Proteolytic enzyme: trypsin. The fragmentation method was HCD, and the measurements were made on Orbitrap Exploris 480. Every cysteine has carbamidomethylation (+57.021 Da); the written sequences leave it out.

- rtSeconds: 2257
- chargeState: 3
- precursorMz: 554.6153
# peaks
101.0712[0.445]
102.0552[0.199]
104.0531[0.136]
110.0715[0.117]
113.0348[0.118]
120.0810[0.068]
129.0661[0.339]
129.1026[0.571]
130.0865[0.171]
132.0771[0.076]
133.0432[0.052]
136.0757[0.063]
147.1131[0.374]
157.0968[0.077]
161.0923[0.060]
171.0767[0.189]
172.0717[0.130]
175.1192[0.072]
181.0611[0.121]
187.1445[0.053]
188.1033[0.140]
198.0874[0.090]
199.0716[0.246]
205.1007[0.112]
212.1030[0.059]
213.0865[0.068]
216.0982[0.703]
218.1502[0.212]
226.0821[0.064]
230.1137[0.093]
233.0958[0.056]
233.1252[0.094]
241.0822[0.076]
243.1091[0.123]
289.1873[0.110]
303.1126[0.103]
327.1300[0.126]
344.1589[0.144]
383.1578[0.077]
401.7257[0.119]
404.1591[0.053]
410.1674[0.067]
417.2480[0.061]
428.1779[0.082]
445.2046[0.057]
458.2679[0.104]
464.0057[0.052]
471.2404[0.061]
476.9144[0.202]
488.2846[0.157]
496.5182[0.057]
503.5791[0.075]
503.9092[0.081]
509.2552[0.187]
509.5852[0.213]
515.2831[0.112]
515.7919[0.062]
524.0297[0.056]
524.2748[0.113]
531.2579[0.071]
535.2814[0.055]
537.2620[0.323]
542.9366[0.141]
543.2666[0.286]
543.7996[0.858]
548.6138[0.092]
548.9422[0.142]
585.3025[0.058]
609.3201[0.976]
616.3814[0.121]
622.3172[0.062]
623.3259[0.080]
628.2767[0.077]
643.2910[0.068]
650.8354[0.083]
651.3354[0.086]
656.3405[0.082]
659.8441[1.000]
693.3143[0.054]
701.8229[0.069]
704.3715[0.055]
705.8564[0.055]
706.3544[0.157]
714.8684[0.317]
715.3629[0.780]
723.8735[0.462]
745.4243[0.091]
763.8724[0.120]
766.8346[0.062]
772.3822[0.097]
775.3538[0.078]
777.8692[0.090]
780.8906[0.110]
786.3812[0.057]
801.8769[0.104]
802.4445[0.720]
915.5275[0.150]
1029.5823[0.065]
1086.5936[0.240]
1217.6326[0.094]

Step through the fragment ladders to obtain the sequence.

The 3+ precursor at m/z 554.6153 corresponds to a neutral mass of 1660.824 Da.

y series read C-terminus first; origin at water plus a proton (19.018):
y1 147.1131: +128.0953 = K
y2 218.1502: +71.0371 = A
y3 289.1873: +71.0371 = A
y4 417.2480: +128.0607 = Q
y5 488.2846: +71.0366 = A
y6 616.3814: +128.0968 = K
y7 745.4243: +129.0429 = E
y8 802.4445: +57.0202 = G
y9 915.5275: +113.0830 = L/I
y11 1086.5936: +171.0661 = perhaps G + N (order unknown)
y12 1217.6326: +131.0390 = M
Last y -> MH+ (whole peptide): 444.20 = a gap that this step does not resolve

From a start of one proton (1.007), the b ions read from the N-terminal end:
b2 216.0982: +215.0909 = perhaps N + T, or Q + S (order unknown)
b3 344.1589: +128.0607 = Q
b4 445.2046: +101.0457 = T

These steps get as far as (215.0909 Da)QTM(171.0661 Da)LGEKAQAAK, leaving the gaps open. I and L are not distinguished.

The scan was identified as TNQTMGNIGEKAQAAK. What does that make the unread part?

215.0909: TN, 215.091 by calculation
171.0661: GN, 171.064 by calculation
Peptide mass: 1660.820 Da (calculated).

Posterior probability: 0.99
Fragment ions:
* 147.11 = y1 +K
* 218.15 = y2 +A
* 289.19 = y3 +A
* 417.25 = y4 +Q
* 488.28 = y5 +A
* 616.38 = y6 +K
* 745.42 = y7 +E
* 802.44 = y8 +G
* 401.73 = y8++
* 915.53 = y9 +I
* 458.27 = y9++
* 1086.59 = y11 +GN
* 543.80 = y11++
* 1217.63 = y12 +M
* 609.32 = y12++
* 659.84 = y13++ +T
* 723.87 = y14++ +Q
* 780.89 = y15++ +N
* 216.10 = b2 +TN
* 344.16 = b3 +Q
* 445.20 = b4 +T
* 129.10 = y1-H2O
* 130.09 = y1-NH3
* 535.28 = y11-NH3++
* 650.84 = y13-H2O++
* 651.34 = y13-NH3++
* 714.87 = y14-H2O++
* 715.36 = y14-NH3++
* 772.38 = y15-NH3++
* 198.09 = b2-H2O
* 199.07 = b2-NH3
* 327.13 = b3-NH3
* 428.18 = b4-NH3
* 188.10 = a2
* 548.61 = precursor-H2O+++
* 548.94 = precursor-NH3+++
* 172.07 = internal GN
* 205.10 = internal TM-CO
* 212.10 = internal QT-H2O
* 230.11 = internal QT
* 233.10 = internal TM
* 243.11 = internal NQ
* 303.11 = internal MGN
* 404.16 = internal TMGN
* 101.07 = Q immonium
* 102.06 = E immonium
* 104.05 = M immonium